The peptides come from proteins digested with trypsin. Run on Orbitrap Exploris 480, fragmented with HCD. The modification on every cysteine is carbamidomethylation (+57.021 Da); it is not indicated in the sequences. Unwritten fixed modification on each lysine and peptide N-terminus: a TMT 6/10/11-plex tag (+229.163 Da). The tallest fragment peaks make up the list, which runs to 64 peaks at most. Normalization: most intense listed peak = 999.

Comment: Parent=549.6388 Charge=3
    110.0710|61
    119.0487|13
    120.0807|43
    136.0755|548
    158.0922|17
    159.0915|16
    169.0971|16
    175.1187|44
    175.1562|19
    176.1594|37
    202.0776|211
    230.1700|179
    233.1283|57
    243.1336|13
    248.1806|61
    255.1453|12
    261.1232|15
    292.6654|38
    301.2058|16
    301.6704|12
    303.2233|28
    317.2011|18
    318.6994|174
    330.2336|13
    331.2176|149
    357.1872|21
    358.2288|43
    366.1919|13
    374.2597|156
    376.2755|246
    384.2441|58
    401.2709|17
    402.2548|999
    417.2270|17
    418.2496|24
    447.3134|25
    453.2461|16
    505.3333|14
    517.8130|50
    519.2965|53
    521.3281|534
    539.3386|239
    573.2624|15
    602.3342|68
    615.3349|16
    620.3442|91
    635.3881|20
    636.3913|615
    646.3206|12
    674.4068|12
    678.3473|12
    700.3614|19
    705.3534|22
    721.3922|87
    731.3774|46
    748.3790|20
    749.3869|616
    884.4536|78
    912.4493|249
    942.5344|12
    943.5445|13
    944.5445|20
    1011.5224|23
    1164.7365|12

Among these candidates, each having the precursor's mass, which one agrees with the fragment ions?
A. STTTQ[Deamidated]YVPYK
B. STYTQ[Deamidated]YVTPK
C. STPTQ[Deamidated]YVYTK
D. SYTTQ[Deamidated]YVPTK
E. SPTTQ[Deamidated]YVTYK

A = STTTQ[Deamidated]YVPYK. The matched b and y ions number 12 for A, 4 for B, 4 for C, 2 for D and 3 for E.

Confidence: high, 99%
Fragment matches: 376.2755 -> y1 +K, 539.3386 -> y2 +Y, 636.3913 -> y3 +P, 318.6994 -> y3 2+, 615.3349 -> y8 2+, 317.2011 -> b1 +S, 418.2496 -> b2 +T, 519.2965 -> b3 +T, 620.3442 -> b4 +T, 749.3869 -> b5 +Q[Deamidated], 912.4493 -> b6 +Y, 1011.5224 -> b7 +V, 521.3281 -> y2-H2O, 602.3342 -> b4-H2O, 731.3774 -> b5-H2O, 721.3922 -> a5, 884.4536 -> a6, 233.1283 -> internal-PY-CO, 261.1232 -> internal-PY, 136.0755 -> Imm-Y, 230.1700 -> cleaved tag